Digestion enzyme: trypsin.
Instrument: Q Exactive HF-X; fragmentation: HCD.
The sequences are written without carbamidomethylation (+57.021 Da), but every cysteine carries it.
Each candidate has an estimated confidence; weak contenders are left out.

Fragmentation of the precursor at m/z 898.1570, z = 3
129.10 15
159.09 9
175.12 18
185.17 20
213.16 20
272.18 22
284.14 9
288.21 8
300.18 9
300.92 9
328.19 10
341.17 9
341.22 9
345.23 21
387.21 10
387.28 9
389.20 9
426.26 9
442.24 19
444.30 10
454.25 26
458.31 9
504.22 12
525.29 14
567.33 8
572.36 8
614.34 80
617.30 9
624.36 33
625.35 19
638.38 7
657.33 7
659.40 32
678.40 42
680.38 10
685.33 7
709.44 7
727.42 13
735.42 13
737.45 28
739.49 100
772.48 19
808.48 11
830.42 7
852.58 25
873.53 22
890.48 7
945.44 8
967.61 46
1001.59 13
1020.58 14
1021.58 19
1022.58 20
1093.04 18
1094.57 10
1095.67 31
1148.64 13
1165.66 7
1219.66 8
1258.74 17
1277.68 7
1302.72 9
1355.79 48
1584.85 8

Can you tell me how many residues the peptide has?
Number of residues: 23.

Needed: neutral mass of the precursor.
First m/z − 1.00728, then × 3: 2691.449 Da.

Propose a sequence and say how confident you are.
{"WIAPIHIVEDQLEM(ox)QTLSQVGLR": 0.99}

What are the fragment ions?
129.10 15 ?
159.09 9 immonium W
175.12 18 y(1)
185.17 20 ?
213.16 20 ?
272.18 22 a(2)
284.14 9 ?
288.21 8 y(2)
300.18 9 b(2)
300.92 9 ?
328.19 10 ?
341.17 9 ?
341.22 9 ?
345.23 21 y(3)
387.21 10 ?
387.28 9 ?
389.20 9 ?
426.26 9 ?
442.24 19 ?
444.30 10 y(4)
454.25 26 ?
458.31 9 ?
504.22 12 ?
525.29 14 ?
567.33 8 ?
572.36 8 y(5)
614.34 80 ?
617.30 9 ?
624.36 33 ?
625.35 19 ?
638.38 7 ?
657.33 7 ?
659.40 32 y(6)
678.40 42 ?
680.38 10 ?
685.33 7 ?
709.44 7 ?
727.42 13 ?
735.42 13 ?
737.45 28 ?
739.49 100 ?
772.48 19 y(7)
808.48 11 ?
830.42 7 ?
852.58 25 ?
873.53 22 y(8)
890.48 7 ?
945.44 8 ?
967.61 46 ?
1001.59 13 y(9)
1020.58 14 ?
1021.58 19 ?
1022.58 20 ?
1093.04 18 ?
1094.57 10 ?
1095.67 31 ?
1148.64 13 y(10)
1165.66 7 ?
1219.66 8 ?
1258.74 17 ?
1277.68 7 y(11)
1302.72 9 b(11)
1355.79 48 ?
1584.85 8 ?

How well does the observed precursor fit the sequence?
The error is +16.2 ppm relative to the theoretical m/z of 898.1424.